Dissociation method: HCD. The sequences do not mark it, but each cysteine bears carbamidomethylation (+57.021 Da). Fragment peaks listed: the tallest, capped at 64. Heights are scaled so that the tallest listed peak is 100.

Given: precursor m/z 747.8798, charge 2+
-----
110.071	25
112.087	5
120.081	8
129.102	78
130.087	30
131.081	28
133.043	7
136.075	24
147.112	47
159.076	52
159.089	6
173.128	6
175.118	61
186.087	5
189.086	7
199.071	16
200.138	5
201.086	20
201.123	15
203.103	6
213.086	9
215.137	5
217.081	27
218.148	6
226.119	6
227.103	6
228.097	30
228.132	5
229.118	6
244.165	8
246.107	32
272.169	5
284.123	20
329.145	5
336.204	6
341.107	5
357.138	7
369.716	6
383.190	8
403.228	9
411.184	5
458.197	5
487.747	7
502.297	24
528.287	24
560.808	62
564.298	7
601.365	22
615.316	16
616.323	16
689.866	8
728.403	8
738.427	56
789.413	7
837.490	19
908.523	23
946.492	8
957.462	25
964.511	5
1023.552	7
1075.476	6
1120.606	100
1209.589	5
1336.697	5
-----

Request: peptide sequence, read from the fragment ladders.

Taking the precursor at m/z 747.8798 with its charge of 2+, we get a neutral mass of 1493.745 Da.

Reading the y ions from the C-terminus, with water plus a proton (19.018) as the start:
y1 175.118: +156.100 = R
y3 403.228: +228.110 = a gap that fits D + L/I, or E + V, or M + P (order open)
y4 502.297: +99.069 = V
y5 601.365: +99.068 = V
y6 738.427: +137.062 = H
y7 837.490: +99.063 = V
y8 908.523: +71.033 = A
y9 1023.552: +115.029 = D
y10 1120.606: +97.054 = P
From the final y ion to the whole peptide (MH+): 374.15 = a stretch that the mass alone does not identify

b ions, from the N-terminus, starting at a proton (1.007):
b2 159.076: +158.069 = a gap that fits A + S, or G + T (order open)
b3 246.107: +87.031 = S

Given the precursor mass, the b ion at 246.107 and the y ion at 1120.606 break bonds that are 129.05 apart: E

The steps fix {158.069}SEPDAVHVV{228.110}R, where a mass stands for residues that they leave open.

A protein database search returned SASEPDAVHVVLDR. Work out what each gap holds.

158.069 Da is SA, whose residues add up to 158.069.
228.110 Da is LD, whose residues add up to 228.111.
Whole peptide: calculated 1493.747 Da, measured 1493.745.

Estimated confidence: near certain, 99%
Marked peaks:
- 110.07: immonium H
- 112.09: immonium R-NH3
- 131.08: a_2
- 159.08: b_2
- 175.12: y_1
- 189.09: int. SE-CO
- 199.07: int. SE-H2O
- 201.12: int. LD-CO
- 213.09: int. PD
- 217.08: int. SE
- 227.10: int. EP
- 228.10: b_3-H2O
- 229.12: int. LD
- 246.11: b_3
- 284.12: int. PDA
- 336.20: int. VHV
- 357.14: b_4-H2O
- 383.19: int. PDAV
- 403.23: y_3
- 502.30: y_4
- 560.81: y_10++
- 601.37: y_5
- 616.32: y_11-H2O++
- 738.43: y_6
- 837.49: y_7
- 908.52: y_8
- 1023.55: y_9
- 1120.61: y_10